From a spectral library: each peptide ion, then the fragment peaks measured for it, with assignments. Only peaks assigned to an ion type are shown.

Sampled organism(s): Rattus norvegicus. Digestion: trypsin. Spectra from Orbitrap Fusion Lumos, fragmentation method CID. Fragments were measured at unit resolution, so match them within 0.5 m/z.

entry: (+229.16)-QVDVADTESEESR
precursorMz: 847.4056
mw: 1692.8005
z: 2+
#MZ|Relative intensity|assignment
262.2|89|y2
330.2|106|a1
358.3|258|b1
391.3|81|y3
457.3|145|b2
572.3|999|b3
607.3|255|y5
671.3|235|b4
742.4|189|b5
819.4|82|y7-H2O
837.3|727|y7
857.5|544|b6
952.5|159|y8
1023.4|219|y9
1069.6|67|b8-H2O
1087.6|211|b8
1122.5|893|y10
1237.6|331|y11
1303.7|120|b10
1336.6|285|y12
1432.7|290|b11
Posterior probability: 99%

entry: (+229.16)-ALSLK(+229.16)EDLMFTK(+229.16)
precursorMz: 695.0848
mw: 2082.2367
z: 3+
#MZ|Relative intensity|assignment
376.3|126|y1
477.4|67|y2
486.3|92|b5++
608.4|999|b7++
624.5|139|y3
664.9|175|b8++
730.4|231|b9++
755.4|107|y4
792.0|78|y9++
804.1|106|b10++
854.7|73|b11++
868.6|373|y5
869.6|94|y5 isotope
892.0|123|y11++
983.5|61|y6
Posterior probability: 99%